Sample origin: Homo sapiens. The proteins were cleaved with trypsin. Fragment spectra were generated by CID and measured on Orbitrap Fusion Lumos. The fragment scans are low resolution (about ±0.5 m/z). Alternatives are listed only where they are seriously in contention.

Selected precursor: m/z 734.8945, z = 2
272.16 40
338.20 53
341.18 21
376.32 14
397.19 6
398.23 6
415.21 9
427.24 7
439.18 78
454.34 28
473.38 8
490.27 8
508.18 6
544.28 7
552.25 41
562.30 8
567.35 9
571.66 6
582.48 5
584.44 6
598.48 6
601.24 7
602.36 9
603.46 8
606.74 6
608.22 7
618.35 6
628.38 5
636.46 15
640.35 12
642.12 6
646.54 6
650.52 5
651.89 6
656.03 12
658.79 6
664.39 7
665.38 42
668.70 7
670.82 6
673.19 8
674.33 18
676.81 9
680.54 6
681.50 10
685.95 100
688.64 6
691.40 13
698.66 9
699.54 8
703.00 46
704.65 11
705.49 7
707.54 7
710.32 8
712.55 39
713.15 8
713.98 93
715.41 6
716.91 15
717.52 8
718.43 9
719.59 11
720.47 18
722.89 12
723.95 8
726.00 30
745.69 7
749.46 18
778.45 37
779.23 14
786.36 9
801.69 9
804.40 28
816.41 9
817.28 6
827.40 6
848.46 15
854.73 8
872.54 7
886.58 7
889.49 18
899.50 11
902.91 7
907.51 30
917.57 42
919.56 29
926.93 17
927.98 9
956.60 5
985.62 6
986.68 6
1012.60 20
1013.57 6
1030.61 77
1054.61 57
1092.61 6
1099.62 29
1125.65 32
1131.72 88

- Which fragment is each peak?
  338.20: y2 +YR, 720.47: y6, 1092.61: y9 +MQI, 636.46: b3 +[TMT6plex]-FMQ, 749.46: b4 +I, 848.46: b5 +V, 919.56: b6 +A, 1131.72: b8 +PD, 490.27: b2-18, 618.35: b3-18, 726.00: precursor-18^2+

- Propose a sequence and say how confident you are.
  [TMT6plex]-FMQIVAPDYR, 0.95

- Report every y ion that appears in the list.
  y2, y6 and y9.

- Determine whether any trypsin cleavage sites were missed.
  No missed sites.

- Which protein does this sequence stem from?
  Zinc finger BED domain-containing protein 6 (ZBED6, P86452), residues 436 to 445.

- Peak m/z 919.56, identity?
  m/z 919.56 is identified as b6, representing the first 6 residues (FMQIVA), charge 1+.